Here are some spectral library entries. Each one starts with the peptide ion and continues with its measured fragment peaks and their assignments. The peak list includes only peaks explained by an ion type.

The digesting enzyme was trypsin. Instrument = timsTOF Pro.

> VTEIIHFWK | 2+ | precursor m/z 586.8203
312.157	156	b(3)-H2O
333.189	252	y(2)
344.178	304	internal TEI
398.212	378	internal IHF
477.764	102	y(7)-H2O 2+
537.285	192	y(8) 2+
617.313	971	y(4)
693.379	112	b(6)
730.394	999	y(5)
843.480	385	y(6)
972.526	538	y(7)
ID confidence: 0.99

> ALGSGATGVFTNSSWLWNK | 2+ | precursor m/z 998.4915
447.230	500	y(3)
540.269	500	b(7)-H2O
558.278	999	b(7)
560.314	505	y(4)
746.403	379	y(5)
815.399	551	y(6)-H2O
861.431	574	b(10)
877.914	545	y(16) 2+
906.425	505	y(17) 2+
989.977	620	precursor-NH3 2+
1135.550	408	y(9)
1233.572	551	b(14)-NH3
1282.625	454	y(10)
1381.671	551	y(11)
ID confidence: 0.99